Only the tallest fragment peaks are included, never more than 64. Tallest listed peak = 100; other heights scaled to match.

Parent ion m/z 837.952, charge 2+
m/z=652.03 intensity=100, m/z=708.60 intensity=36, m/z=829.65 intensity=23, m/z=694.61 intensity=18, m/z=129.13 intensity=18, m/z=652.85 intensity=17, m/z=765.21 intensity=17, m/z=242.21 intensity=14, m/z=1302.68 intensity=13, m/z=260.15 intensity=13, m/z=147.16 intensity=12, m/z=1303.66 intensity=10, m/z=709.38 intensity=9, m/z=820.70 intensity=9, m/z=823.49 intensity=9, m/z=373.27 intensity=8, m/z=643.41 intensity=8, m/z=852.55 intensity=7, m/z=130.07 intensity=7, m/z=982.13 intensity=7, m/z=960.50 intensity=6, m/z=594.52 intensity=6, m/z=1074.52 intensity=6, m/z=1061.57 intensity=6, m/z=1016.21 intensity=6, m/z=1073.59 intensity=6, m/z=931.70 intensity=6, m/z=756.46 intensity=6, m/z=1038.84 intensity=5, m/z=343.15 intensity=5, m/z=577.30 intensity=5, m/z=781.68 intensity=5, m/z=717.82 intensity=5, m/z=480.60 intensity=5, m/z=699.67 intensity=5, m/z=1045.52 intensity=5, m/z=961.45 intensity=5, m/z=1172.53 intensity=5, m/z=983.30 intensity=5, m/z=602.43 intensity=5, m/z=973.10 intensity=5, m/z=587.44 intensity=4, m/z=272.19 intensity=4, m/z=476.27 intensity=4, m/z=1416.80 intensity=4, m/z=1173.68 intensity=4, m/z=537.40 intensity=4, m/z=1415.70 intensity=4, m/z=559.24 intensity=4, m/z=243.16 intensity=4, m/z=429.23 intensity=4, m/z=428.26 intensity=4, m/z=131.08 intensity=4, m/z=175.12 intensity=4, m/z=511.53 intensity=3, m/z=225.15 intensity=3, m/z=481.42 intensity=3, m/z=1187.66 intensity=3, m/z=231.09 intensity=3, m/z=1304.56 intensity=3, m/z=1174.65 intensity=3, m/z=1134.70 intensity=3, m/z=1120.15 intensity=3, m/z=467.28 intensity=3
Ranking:
1. LQYFRDHINDIIK (confident, 99%)
Elemental formula: C77H119N21O21 | Theoretical neutral mass: 1673.8889 Da | Matched intensity: 46% | Species: Mus musculus | Residues whose order the peaks leave open: L1-Q2, Y3-D6
Fragment matches: y1-H2O = 129.13, y1 = 147.16, b2-NH3 = 225.15, b2 = 242.21, y2 = 260.15, y3 = 373.27, y5 = 602.43, b10++ = 652.03, b12++ = 765.21, b6 = 823.49, y7 = 852.55, b7 = 960.50, b7 isotope = 961.45, b8 = 1073.59, b9 = 1187.66, b10 = 1302.68, b10 isotope = 1303.66, y11-NH3 = 1416.80

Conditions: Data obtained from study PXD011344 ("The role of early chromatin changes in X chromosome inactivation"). This sample is of Mus musculus origin. Recorded for this sample: strain: TX1072 female embryonic stem cell line or derived clone; material: embryonic stem cell nuclear extract; extract: anti-FLAG immunoprecipitation, on-bead digest. Proteins were proteolysed with trypsin. The instrument in this experiment was Orbitrap Fusion; ions were fragmented by HCD. MS2 resolution: low (0.5 m/z tolerance).